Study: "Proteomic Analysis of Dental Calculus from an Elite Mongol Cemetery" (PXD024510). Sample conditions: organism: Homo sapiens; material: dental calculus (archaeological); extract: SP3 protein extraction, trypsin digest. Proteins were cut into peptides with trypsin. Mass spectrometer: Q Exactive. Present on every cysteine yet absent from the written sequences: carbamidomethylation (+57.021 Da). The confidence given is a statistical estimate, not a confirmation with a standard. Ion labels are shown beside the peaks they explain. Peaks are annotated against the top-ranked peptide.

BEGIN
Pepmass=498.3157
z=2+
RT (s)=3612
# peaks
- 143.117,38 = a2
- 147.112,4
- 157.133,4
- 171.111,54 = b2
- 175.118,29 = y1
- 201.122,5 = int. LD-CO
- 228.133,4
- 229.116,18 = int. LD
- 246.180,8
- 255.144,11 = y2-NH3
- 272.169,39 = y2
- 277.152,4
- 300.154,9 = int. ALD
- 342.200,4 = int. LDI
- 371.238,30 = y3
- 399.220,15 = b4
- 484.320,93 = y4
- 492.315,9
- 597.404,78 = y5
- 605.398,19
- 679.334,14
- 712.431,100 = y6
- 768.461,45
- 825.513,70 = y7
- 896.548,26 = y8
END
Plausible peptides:
- VALDILVPR, probability 0.99
Formula: C46H82N12O12 | Calculated monoisotopic mass: 994.6175 Da | Residues the ladder does not order: none
Apparently also in the isolation window: AGVYLFVVK (2+, m/z 498.30): y1 147.112, b3 228.133, y2 246.180, y4 492.315, y5 605.398, y6 768.461